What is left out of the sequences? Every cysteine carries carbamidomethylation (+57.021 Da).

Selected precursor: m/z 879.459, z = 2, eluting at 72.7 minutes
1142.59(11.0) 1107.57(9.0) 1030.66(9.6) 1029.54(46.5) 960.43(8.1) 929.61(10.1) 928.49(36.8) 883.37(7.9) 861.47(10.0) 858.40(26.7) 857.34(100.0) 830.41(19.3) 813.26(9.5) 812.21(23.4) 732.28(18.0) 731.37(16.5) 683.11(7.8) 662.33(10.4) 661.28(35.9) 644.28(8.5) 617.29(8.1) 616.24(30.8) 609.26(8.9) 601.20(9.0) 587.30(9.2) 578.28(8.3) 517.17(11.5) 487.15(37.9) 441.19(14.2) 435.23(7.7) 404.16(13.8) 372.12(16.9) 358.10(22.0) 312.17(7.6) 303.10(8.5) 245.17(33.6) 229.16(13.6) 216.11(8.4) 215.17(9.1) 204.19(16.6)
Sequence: (-17.03)-QFLDELTAPVPELFR
Match probability: 99%
Alternatives: n/a
Modifications: cyclisation to pyroglutamate on the N-terminus | Molecular formula: C83H124N18O24 | Theoretical neutral mass: 1756.9036 Da | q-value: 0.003 | Source protein: Membrane protein YneK (yneK, P45711) | Observed mass: 1756.903 Da
Peak assignments:
1142.59(11.0)(y10) 1107.57(9.0)(?) 1030.66(9.6)(y9 isotope) 1029.54(46.5)(y9) 960.43(8.1)(?) 929.61(10.1)(y8 isotope) 928.49(36.8)(y8) 883.37(7.9)(b8-18) 861.47(10.0)(?) 858.40(26.7)(y7 isotope) 857.34(100.0)(y7) 830.41(19.3)(b7) 813.26(9.5)(?) 812.21(23.4)(?) 732.28(18.0)(?) 731.37(16.5)(?) 683.11(7.8)(?) 662.33(10.4)(y5 isotope) 661.28(35.9)(y5) 644.28(8.5)(y5-17) 617.29(8.1)(b5 isotope) 616.24(30.8)(b5) 609.26(8.9)(?) 601.20(9.0)(?) 587.30(9.2)(?) 578.28(8.3)(?) 517.17(11.5)(?) 487.15(37.9)(b4) 441.19(14.2)(?) 435.23(7.7)(y3) 404.16(13.8)(?) 372.12(16.9)(b3) 358.10(22.0)(?) 312.17(7.6)(?) 303.10(8.5)(?) 245.17(33.6)(?) 229.16(13.6)(?) 216.11(8.4)(?) 215.17(9.1)(?) 204.19(16.6)(?)

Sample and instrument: Species: Bacillus subtilis subsp. subtilis NCIB 3610 = ATCC 6051 = DSM 10. The sample: strain: NCIB 3610; material: pellicle biofilm cells; time: 28 h. Proteins were subjected to digestion with trypsin. Acquired with HCD fragmentation. The fragment scans are low resolution (about ±0.5 m/z).